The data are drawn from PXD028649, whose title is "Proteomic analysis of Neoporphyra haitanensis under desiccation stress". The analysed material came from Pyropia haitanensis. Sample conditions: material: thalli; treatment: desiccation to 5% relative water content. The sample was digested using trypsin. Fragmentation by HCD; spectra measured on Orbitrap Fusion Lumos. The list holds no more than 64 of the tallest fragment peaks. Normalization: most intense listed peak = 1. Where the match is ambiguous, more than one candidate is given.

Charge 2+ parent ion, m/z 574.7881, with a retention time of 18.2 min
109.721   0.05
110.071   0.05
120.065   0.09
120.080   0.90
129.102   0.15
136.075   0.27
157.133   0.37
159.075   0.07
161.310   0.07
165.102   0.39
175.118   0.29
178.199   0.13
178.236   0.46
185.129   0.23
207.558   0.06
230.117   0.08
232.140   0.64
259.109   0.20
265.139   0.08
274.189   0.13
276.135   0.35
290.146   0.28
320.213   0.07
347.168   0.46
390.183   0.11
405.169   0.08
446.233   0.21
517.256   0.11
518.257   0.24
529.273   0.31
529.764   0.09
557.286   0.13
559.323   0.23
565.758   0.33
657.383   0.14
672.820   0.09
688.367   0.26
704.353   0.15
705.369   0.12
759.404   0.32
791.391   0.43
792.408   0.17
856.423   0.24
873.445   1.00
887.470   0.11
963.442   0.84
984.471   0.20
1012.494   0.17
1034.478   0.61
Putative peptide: FQNAELVN(deam)GR 99%
Mods: deamidation on N8 | Molecular formula: C49H77N15O17 | Calculated mass: 1147.5622 Da | Explained intensity: 43% | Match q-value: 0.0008 | Protein: Light-harvesting protein (J9V789) | Protein positions: 176-185 | Order taken from the database: F1-Q2
Peak assignments:
m/z 120.080: immonium F
m/z 175.118: y1
m/z 232.140: y2
m/z 259.109: b2-NH3
m/z 276.135: b2
m/z 347.168: y3
m/z 390.183: b3
m/z 446.233: y4
m/z 559.323: y5
m/z 688.367: y6
m/z 759.404: y7
m/z 856.423: y8-NH3
m/z 873.445: y8
m/z 984.471: y9-NH3